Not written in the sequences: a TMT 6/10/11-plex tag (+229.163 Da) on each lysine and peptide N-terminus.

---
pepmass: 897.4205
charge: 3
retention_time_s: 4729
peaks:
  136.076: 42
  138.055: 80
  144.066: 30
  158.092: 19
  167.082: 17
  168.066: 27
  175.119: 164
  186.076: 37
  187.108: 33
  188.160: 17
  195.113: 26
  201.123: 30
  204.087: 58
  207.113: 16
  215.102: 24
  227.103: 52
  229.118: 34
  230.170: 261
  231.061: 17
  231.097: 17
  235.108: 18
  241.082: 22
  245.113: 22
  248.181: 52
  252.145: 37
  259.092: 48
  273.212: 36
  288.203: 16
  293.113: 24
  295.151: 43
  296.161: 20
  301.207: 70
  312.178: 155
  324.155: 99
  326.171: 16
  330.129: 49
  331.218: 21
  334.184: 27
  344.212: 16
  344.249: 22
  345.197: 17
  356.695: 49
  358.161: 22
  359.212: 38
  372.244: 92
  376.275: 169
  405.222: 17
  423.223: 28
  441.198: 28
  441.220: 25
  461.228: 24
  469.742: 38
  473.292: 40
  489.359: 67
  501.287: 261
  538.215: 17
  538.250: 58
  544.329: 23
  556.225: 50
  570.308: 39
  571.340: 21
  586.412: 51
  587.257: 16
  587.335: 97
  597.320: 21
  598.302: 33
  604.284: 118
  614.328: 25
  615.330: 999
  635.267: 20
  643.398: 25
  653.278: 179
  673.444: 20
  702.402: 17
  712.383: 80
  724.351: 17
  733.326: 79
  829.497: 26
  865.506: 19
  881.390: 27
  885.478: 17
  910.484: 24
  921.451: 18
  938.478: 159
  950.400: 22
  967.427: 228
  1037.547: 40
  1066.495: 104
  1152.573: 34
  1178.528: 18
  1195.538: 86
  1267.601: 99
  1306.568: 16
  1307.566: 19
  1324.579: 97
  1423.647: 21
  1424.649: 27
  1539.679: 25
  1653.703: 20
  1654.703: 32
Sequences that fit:
1. AAENPPEVDDVEEVAYEYEHR, probability 0.99
Modifications: only the fixed ones | Elemental formula: C114[13C]4H173N28[15N]O43 | Error: +1.9 ppm | Share of listed intensity explained: 78% | Bond coverage: 18 of 20 | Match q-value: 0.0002 | Protein's organism: Drosophila melanogaster | Measured neutral mass: 2689.240 Da
Interpreted peaks:
175.119,y1
312.178,y2
441.220,y3
604.284,y4
733.326,y5
967.427,y7
1066.495,y8
1195.538,y9
1324.579,y10
1423.647,y11
1653.703,y13
301.207,b1
372.244,b2
501.287,b3
615.330,b4
712.383,b5
938.478,b7
1037.547,b8
1152.573,b9
1267.601,b10
158.092,y1-NH3
295.151,y2-NH3
587.257,y4-NH3
358.161,y5-H2O++
950.400,y7-NH3
1306.568,y10-H2O
597.320,b4-H2O
598.302,b4-NH3
921.451,b7-NH3
273.212,a1
344.249,a2
473.292,a3
587.335,a4
910.484,a7
187.108,internal-VD-CO
195.113,internal-PP
201.123,internal-EV-CO
207.113,internal-AY-CO
215.102,internal-VD
227.103,internal-PE
229.118,internal-EV
231.061,internal-DD
231.097,internal-EE-CO
235.108,internal-AY
241.082,internal-EE-H2O
259.092,internal-EE
293.113,internal-YE
324.155,internal-PPE
326.171,internal-PEV
330.129,internal-VDD
423.223,internal-PPEV
441.198,internal-PEVD
538.250,internal-PPEVD
556.225,internal-PEVDD
653.278,internal-PPEVDD
136.076,imm. Y
230.170,whole tag
1307.566,y10-H2O isotope
1424.649,y11 isotope
1654.703,y13 isotope

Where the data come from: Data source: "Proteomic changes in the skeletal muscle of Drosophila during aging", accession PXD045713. Species sampled: Drosophila melanogaster. Sample conditions: run type: fraction series; strain: w1118; material: thorax (skeletal muscle), male; mixed conditions: age 1 week and 8 weeks; fraction: 14. The protein sample was treated with trypsin for digestion. Spectra from Orbitrap Fusion, fragmentation method HCD.